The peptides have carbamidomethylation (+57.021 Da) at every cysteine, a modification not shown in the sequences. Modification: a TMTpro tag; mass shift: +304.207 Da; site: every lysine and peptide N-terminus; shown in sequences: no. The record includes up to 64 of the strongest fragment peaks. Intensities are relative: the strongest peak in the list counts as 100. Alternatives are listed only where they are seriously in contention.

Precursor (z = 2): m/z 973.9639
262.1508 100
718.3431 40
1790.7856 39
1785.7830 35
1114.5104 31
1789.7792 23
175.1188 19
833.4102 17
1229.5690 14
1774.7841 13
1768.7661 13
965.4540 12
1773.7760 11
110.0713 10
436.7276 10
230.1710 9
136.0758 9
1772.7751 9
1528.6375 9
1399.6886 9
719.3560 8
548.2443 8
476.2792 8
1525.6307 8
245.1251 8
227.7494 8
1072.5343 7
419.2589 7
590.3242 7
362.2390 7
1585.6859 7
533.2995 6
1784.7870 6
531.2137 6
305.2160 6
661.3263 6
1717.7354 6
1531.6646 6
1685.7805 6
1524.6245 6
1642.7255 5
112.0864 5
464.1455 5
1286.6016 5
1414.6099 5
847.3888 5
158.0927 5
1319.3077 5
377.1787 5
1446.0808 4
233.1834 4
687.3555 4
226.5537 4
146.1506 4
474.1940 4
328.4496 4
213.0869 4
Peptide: GGGGGQDN(-nh3)GLEGLGNDSR 70% or other 30%
Observed mass: 1945.913 Da
Ions assigned: y1 at 175.1188, y2 at 262.1508, y3 at 377.1787, y5 at 548.2443, y6 at 661.3263, y7 at 718.3431, y8 at 847.3888, y11 at 1114.5104, y14 at 1414.6099, y16 at 1528.6375, y17 at 1585.6859, b1 at 362.2390, b2 at 419.2589, b3 at 476.2792, b4 at 533.2995, b5 at 590.3242, b7 at 833.4102, b11 at 1229.5690, b12 at 1286.6016, b13 at 1399.6886, b16 at 1685.7805, b17 at 1772.7751, y1-17 at 158.0927, y2-17 at 245.1251, y4-17 at 474.1940, y5-17 at 531.2137, parent-17^2 at 965.4540, immonium R-17 at 112.0864, whole tag at 305.2160, b17 M+1 at 1773.7760, b17 M+2 at 1774.7841

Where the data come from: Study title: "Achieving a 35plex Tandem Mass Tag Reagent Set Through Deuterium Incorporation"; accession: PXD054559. Sample: Homo sapiens. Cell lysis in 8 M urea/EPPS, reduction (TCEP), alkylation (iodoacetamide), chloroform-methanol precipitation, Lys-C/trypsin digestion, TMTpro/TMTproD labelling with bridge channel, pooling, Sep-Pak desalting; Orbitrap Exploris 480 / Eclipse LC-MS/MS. Conditions of this sample: material: cells. Digestion of the proteins employed trypsin. The peptide ions were fragmented by HCD.